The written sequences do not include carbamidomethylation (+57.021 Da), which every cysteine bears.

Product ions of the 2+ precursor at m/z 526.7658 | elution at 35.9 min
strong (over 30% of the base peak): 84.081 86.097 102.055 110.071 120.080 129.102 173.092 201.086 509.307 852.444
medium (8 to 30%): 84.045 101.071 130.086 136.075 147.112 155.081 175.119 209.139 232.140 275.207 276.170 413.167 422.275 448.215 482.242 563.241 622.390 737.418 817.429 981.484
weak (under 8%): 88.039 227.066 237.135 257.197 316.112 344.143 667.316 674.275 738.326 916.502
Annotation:
| m/z | ion |
|---|---|
| 147.11 | y1 +K |
| 275.21 | y2 +K |
| 422.28 | y3 +F |
| 509.31 | y4 +S |
| 622.39 | y5 +L |
| 737.42 | y6 +D |
| 852.44 | y7 +D |
| 981.48 | y8 +E |
| 201.09 | b2 +AE |
| 316.11 | b3 +D |
| 129.10 | y1-H2O |
| 130.09 | y1-NH3 |
| 257.20 | y2-H2O |
| 482.24 | y8-H2O^2+ |
| 173.09 | a2 |
| 276.17 | internal-FK |
| 344.14 | internal-DDL |
| 84.05 | immonium E-H2O |
| 84.08 | immonium K-NH3 |
| 86.10 | immonium L/I |
| 88.04 | immonium D |
| 102.06 | immonium E |
| 120.08 | immonium F |
Sequences that fit:
#1 AEDDLSFKK, probability 99%
Molecular formula: C46H73N11O17; Theoretical neutral mass: 1051.5186 Da; Precursor mass error: -1.5 ppm; Matched intensity: 77%; Taxon: Mytilus edulis; Measured neutral mass: 1051.517 Da; Stretches of unproven order: none

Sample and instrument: The sample analysed here came from Mytilus edulis. The digesting enzyme was trypsin. Instrument of acquisition: Q Exactive.